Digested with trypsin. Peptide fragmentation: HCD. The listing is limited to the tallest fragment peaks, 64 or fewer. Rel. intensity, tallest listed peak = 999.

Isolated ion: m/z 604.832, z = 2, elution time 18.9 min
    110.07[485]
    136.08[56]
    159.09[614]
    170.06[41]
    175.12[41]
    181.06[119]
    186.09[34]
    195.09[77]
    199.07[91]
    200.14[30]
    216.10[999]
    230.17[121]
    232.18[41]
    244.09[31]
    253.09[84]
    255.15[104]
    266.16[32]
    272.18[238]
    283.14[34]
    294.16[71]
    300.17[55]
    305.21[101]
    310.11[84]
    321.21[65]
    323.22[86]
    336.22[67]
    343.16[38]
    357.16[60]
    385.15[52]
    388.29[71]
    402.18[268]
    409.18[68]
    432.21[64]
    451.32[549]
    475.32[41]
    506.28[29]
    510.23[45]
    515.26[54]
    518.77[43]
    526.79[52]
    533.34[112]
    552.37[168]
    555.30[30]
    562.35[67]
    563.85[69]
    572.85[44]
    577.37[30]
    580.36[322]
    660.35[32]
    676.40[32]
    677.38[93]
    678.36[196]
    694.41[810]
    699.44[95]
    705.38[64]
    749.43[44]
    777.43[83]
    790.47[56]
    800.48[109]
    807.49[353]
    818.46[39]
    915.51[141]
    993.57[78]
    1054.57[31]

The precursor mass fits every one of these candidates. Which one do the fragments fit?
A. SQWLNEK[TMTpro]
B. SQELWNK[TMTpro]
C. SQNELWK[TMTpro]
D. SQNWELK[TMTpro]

SQWLNEK[TMTpro] (A). b and y ions that find a matching peak: 8 for A, 3 for B, 3 for C and 3 for D.

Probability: 99%
Matched peaks: 159.09 is immonium W; 199.07 is b2-NH3; 216.10 is b2; 244.09 is internal-NE; 272.18 is internal-WL-CO; 300.17 is internal-WL; 305.21 is cleaved tag; 385.15 is b3-NH3; 402.18 is b3; 451.32 is y1; 515.26 is b4; 562.35 is y2-H2O; 580.36 is y2; 676.40 is y3-H2O; 677.38 is y3-NH3; 694.41 is y3; 790.47 is y4-NH3; 807.49 is y4; 993.57 is y5